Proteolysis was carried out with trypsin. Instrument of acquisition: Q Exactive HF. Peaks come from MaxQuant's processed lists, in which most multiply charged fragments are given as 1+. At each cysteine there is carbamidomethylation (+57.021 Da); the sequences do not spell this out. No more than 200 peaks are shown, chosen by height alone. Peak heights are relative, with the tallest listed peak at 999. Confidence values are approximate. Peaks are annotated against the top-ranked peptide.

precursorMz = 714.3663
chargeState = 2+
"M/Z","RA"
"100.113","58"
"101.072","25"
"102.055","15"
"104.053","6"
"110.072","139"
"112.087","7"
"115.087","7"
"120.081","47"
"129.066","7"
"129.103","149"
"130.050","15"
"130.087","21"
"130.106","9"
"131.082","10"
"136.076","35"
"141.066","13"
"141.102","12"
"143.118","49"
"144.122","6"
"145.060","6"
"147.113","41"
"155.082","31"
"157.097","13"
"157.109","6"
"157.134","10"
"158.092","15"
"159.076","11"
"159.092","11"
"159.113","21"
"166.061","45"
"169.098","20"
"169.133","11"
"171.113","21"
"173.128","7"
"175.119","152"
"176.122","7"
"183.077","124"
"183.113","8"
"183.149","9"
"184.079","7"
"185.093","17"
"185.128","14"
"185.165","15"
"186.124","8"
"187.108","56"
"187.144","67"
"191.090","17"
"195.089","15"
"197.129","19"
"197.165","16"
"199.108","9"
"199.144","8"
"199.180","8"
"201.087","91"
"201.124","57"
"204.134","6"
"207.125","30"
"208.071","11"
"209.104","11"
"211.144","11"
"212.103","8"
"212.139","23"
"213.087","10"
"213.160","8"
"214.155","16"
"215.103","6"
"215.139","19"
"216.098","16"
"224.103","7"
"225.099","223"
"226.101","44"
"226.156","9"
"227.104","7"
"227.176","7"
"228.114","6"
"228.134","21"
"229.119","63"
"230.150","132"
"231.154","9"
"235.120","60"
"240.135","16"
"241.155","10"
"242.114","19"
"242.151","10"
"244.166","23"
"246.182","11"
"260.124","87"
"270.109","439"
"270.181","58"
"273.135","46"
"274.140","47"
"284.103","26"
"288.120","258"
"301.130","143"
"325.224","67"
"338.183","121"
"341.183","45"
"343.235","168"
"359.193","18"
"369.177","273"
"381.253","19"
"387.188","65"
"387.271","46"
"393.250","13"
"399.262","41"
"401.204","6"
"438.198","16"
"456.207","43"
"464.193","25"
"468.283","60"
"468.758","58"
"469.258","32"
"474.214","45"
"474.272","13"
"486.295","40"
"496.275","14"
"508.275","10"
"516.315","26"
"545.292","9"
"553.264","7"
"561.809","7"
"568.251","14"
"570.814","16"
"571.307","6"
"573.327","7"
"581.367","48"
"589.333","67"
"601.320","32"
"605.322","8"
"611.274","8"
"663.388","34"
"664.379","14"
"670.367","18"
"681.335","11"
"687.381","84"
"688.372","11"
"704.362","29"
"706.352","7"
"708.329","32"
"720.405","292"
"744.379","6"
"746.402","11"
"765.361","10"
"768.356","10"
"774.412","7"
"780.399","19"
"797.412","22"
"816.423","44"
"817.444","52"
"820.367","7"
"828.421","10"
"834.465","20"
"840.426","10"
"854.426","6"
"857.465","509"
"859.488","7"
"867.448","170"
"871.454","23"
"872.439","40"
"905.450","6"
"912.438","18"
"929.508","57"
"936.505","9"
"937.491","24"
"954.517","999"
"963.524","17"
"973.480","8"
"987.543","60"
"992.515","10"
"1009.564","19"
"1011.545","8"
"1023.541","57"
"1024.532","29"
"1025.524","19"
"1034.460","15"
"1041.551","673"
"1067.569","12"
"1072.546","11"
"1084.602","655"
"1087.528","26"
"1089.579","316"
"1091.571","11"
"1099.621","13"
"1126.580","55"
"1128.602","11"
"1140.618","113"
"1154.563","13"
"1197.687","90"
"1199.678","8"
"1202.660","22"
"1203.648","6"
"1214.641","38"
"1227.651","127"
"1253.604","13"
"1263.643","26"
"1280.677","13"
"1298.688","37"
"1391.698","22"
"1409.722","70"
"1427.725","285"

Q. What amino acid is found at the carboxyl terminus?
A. That is arginine (R).

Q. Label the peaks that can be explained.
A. 175.12 (y1), 387.27 (y3), 516.32 (y4), 663.39 (y5), 720.41 (y6), 857.47 (y7), 954.52 (y8), 1041.55 (y9), 1140.62 (y10), 570.81 (y10(2+)), 1227.65 (y11), 1298.69 (y12), 130.05 (b1), 201.09 (b2), 288.12 (b3), 387.19 (b4), 708.33 (b7), 765.36 (b8), 157.11 (y1-H2O), 158.09 (y1-NH3), 936.51 (y8-H2O), 937.49 (y8-NH3), 468.76 (y8-H2O(2+)), 1023.54 (y9-H2O), 561.81 (y10-H2O(2+)), 605.32 (y11-H2O(2+)), 1280.68 (y12-H2O), 183.08 (b2-H2O), 270.11 (b3-H2O), 369.18 (b4-H2O), 456.21 (b5-H2O), 553.26 (b6-H2O), 102.06 (a1), 260.12 (a3), 359.19 (a4), 1427.73 (parent), 131.08 (internal AS-CO), 141.07 (internal AS-H2O), 157.10 (internal SP-CO), 159.08 (internal AS), 159.11 (internal SV-CO), 169.10 (internal SV-H2O), 185.09 (internal SP), 185.17 (internal IV-CO), 187.11 (internal SV), 195.09 (internal HG), 207.13 (internal PH-CO), 213.16 (internal IV), 235.12 (internal PH), 274.14 (internal SVS), 568.25 (internal PHGFE), 681.34 (internal PHGFEI), 110.07 (imm. H), 112.09 (imm. R-NH3), 120.08 (imm. F), 176.12 (y1 iso1), 184.08 (b2-H2O iso1), 469.26 (y8-H2O(2+) iso1)

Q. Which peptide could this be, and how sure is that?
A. [+42.0106]-SASVSPHGFEIVR (99%)